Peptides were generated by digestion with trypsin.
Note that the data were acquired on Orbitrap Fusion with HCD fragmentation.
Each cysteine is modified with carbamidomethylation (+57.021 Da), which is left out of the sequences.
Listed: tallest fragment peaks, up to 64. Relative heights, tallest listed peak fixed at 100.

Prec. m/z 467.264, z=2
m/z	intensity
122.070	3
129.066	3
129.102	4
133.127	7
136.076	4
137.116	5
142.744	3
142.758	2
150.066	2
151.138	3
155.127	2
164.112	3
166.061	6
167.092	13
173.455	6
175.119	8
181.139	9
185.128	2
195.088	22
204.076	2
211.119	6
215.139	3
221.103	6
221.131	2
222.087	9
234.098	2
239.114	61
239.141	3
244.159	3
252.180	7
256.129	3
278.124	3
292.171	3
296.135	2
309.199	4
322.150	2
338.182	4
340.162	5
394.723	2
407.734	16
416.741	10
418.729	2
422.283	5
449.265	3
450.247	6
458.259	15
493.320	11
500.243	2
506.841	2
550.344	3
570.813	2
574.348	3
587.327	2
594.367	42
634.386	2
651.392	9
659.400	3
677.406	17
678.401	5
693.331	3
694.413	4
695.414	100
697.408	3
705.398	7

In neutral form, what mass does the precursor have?
The m/z less the proton mass (1.00728), all multiplied by 2, is 932.513 Da.

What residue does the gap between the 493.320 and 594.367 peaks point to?
The gap is 101.047, which matches threonine (T), residue mass 101.048.

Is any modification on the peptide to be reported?
Yes, namely a heavy SILAC label on R9.

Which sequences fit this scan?
THTTALAGR(+6.02)
Estimated confidence: very high, 99%

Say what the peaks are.
y7: 695.41
b2: 239.11
y6: 594.37
y7-H2O: 677.41
y8-H2O^2: 407.73
p-H2O^2: 458.26
y5: 493.32
y8^2: 416.74
y1: 181.14
b2-H2O: 221.10
a2: 211.12
b3: 340.16
y4: 422.28
y3: 309.20
y1-NH3: 164.11
y3-NH3: 292.17
int(AG): 129.07
int(AL): 185.13
y2-NH3: 221.13
b3-H2O: 322.15